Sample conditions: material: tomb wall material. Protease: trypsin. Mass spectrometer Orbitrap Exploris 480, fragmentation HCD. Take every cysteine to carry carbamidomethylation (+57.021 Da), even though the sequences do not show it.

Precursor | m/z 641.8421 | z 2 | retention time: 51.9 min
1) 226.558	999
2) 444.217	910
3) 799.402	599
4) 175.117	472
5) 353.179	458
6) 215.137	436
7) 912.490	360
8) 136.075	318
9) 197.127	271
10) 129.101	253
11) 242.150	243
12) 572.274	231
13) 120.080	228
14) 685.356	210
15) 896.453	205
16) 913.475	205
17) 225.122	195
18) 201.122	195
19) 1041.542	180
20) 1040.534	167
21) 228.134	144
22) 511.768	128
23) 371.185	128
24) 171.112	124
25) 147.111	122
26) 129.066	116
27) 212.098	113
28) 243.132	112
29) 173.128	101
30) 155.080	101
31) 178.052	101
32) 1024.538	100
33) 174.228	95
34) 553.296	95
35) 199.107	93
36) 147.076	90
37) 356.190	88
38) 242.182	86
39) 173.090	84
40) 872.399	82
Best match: ELQLNLQPGDR [0.99]
Mass error: +1.5 ppm | Share of listed intensity explained: 56% | Backbone bonds with an ion: 7 of 10 | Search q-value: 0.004 | Order not fixed by the main ion series: E1-L2, P8-D10
Fragment matches:
1) 226.558	999 ?
2) 444.217	910 y4
3) 799.402	599 y7
4) 175.117	472 y1
5) 353.179	458 b3-H2O
6) 215.137	436 a2
7) 912.490	360 y8
8) 136.075	318 ?
9) 197.127	271 ?
10) 129.101	253 ?
11) 242.150	243 internal LQ
12) 572.274	231 y5
13) 120.080	228 ?
14) 685.356	210 y6
15) 896.453	205 ?
16) 913.475	205 ?
17) 225.122	195 b2-H2O
18) 201.122	195 ?
19) 1041.542	180 y9 isotope
20) 1040.534	167 y9
21) 228.134	144 internal LN
22) 511.768	128 y9-H2O++
23) 371.185	128 b3
24) 171.112	124 ?
25) 147.111	122 ?
26) 129.066	116 ?
27) 212.098	113 ?
28) 243.132	112 b2
29) 173.128	101 ?
30) 155.080	101 internal PG
31) 178.052	101 ?
32) 1024.538	100 ?
33) 174.228	95 ?
34) 553.296	95 ?
35) 199.107	93 ?
36) 147.076	90 ?
37) 356.190	88 internal QLN
38) 242.182	86 ?
39) 173.090	84 ?
40) 872.399	82 ?